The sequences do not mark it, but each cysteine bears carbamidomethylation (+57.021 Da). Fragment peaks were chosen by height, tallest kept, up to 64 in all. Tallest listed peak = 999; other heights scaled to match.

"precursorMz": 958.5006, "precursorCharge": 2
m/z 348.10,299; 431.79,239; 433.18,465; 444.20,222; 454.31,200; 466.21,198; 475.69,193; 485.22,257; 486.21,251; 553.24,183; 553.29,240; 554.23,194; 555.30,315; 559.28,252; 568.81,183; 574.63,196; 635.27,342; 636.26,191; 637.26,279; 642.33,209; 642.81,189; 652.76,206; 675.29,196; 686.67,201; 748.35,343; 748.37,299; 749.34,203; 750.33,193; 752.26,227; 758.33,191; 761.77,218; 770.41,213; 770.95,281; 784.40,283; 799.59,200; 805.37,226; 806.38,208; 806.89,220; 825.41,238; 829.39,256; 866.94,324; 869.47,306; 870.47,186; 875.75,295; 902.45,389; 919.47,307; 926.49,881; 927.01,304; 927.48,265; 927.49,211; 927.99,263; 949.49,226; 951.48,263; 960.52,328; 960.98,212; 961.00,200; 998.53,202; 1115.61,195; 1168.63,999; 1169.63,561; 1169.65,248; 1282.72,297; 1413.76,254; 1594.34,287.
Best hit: LAMTAM[Oxidation]LGLEVQSHITGK [55%]; alternatively LAM[Oxidation]TAMLGLEVQSHITGK [20%]; alternatively LAM[Oxidation]TAMLGLEVQSHLTGK [20%]
Peaks accounted for (top candidate):
1168.63 → y11
1169.63 → y11 13C
902.45 → y17^2
748.35 → b7
635.27 → b6
866.94 → y16^2
555.30 → y5
869.47 → y8
805.37 → b8
949.49 → parent-H2O^2
770.41 → y7
642.33 → y6
998.53 → y9
870.47 → y8 13C

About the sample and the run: Sampled organism(s): Euglena gracilis. Experimental condition: strain: NIES-48; material: cells; treatment: anaerobic (sealed, dark, no shaking, 2 days); medium: nitrogen-free modified Cramer-Myers medium pH 3.5; extract: K-epsilon-GG ubiquitin remnant peptide enrichment; method: timsTOF HT, 60 min gradient, DDA. enzyme=trypsin. Fragment m/z values are accurate only to about 0.5.